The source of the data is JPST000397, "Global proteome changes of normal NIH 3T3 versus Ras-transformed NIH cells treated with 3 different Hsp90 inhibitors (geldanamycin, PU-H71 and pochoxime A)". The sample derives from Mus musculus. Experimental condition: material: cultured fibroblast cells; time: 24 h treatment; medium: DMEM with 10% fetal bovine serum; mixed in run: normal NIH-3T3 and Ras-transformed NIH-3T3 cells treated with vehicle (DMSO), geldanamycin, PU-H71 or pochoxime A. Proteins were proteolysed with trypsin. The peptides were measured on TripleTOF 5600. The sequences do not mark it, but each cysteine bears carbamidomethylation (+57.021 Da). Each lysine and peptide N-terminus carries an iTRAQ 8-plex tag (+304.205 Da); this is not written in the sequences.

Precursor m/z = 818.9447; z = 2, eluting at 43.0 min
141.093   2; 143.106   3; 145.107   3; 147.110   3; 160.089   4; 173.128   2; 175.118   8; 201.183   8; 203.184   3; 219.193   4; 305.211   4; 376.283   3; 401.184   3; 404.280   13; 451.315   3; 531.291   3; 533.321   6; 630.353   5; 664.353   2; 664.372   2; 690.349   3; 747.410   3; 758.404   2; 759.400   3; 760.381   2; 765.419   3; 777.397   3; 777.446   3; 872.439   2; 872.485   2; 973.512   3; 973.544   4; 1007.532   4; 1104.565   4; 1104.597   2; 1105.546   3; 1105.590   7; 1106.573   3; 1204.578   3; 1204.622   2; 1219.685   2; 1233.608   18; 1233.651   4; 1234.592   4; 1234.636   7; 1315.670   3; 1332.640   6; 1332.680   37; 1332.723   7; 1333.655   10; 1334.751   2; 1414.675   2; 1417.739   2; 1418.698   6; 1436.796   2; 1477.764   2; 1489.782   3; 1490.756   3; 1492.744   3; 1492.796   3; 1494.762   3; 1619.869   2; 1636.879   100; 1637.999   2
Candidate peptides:
#1 VEMTLEVLNER - confident
Mods: only the fixed ones | Formula: C63[13C]7H121N18[15N]O23S | Calculated monoisotopic mass: 1635.8809 Da | Precursor mass error: -3.7 ppm | Matched intensity: 50% | Source protein: Myoferlin (Myof, Q69ZN7) | Protein positions: 1953-1963 | Taxon: Mus musculus | Neutral mass: 1635.875 Da | Order not shown by the fragments: N9-E10
Peaks accounted for: {"175.12": "y1", "531.29": "y4", "630.35": "y5", "759.40": "y6", "872.49": "y7", "973.54": "y8", "1104.57": "y9", "1233.61": "y10", "404.28": "b1", "533.32": "b2", "664.37": "b3", "765.42": "b4", "1007.53": "b6", "1219.69": "b8", "401.18": "y3-NH3", "747.41": "b4-H2O", "376.28": "a1", "1636.88": "p", "305.21": "cleaved tag"}